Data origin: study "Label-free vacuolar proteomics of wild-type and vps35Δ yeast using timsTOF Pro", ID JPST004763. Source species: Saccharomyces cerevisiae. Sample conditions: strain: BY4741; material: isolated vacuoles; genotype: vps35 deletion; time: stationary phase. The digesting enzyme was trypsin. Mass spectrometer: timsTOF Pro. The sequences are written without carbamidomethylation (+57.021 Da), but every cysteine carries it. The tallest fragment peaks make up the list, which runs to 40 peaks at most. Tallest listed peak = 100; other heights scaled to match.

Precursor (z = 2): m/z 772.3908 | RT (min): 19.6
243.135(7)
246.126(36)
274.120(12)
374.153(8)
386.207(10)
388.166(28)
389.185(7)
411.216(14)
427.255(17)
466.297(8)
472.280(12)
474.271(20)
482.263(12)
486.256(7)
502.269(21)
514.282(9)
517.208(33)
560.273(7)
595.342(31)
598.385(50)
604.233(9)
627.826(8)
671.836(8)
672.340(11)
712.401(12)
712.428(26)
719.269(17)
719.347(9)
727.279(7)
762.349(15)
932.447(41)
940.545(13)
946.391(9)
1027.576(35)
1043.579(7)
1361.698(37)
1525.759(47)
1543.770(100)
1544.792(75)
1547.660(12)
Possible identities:
* CINESDLNPLAGLK (99%)
Chemical formula: C65H110N18O23S; Precursor error: -2.7 ppm; Share of listed intensity explained: 43%; Backbone bonds with an ion: 7 of 13; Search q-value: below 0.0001; Protein match: Nucleoporin NUP82 (NUP82, P40368); Location: 396-409; Stretches of unproven order: C1-I2, P9-K14
Fragment annotation: [(246.126, "a2"), (274.120, "b2"), (388.166, "b3"), (517.208, "b4"), (598.385, "y6"), (604.233, "b5"), (712.428, "y7"), (719.269, "b6"), (940.545, "y9"), (946.391, "b8"), (1027.576, "y10"), (1543.770, "p")]